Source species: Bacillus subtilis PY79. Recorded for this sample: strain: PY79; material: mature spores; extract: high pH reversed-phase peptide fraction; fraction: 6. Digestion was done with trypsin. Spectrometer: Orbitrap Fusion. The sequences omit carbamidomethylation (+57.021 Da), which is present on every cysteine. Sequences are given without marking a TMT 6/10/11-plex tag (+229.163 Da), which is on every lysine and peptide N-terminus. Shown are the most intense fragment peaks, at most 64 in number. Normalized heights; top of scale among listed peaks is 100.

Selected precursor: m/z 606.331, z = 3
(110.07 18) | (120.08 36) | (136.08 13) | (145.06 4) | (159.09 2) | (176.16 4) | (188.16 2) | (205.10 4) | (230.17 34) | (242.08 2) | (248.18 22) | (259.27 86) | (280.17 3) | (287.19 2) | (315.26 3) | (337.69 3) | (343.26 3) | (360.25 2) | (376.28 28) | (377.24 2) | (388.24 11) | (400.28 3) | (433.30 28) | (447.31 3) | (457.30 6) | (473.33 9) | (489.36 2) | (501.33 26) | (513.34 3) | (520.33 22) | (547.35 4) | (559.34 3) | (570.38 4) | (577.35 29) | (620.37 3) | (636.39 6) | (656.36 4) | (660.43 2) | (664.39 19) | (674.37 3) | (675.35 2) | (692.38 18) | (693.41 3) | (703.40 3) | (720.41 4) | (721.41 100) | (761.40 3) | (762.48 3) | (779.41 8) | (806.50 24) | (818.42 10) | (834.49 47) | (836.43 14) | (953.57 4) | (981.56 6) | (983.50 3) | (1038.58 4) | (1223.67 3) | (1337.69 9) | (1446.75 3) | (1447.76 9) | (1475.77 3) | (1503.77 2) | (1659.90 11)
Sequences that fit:
  GTIYGLFGSN(+0.98)GSGK (firm)
PTMs: deamidation on N10
Chemical formula: C76[13C]8H131N17[15N]2O25
Theoretical neutral mass: 1815.9773 Da
Intensity explained: 70%
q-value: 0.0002
Protein's organism: Bacillus subtilis
Precursor neutral mass: 1815.971 Da
Order not shown by the fragments: none
Fragment ions: y1 376.28; y2 433.30; y3 520.33; y4 577.35; y5 692.38; y6 779.41; y7 836.43; y8 983.50; b1 287.19; b2 388.24; b3 501.33; b4 664.39; b5 721.41; b6 834.49; b7 981.56; b8 1038.58; y4-18 559.34; y4-18^2 280.17; y5-18 674.37; y5-17 675.35; y5-18^2 337.69; y6-18 761.40; y7-18 818.42; b5-18 703.40; a2 360.25; a3 473.33; a4 636.39; a6 806.50; a7 953.57; int(GS) 145.06; int(FG) 205.10; Imm-F 120.08; Imm-Y 136.08; whole tag 230.17